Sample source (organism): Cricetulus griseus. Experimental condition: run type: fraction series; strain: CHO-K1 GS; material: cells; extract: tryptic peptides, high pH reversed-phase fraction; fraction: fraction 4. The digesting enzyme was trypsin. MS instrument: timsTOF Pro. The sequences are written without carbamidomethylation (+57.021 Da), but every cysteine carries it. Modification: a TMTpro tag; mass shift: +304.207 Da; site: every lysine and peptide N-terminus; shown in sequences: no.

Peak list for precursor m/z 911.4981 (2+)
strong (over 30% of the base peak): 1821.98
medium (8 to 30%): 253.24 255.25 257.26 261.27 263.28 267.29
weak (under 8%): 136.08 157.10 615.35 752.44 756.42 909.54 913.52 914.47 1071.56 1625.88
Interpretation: FYPSDGVATEK
Conf.: more likely than not, 80%
Precursor neutral mass: 1820.982 Da
Annotated peaks:
mz,ion
1821.98,p
615.35,b2
752.44,y4
914.47,b5
136.08,immonium Y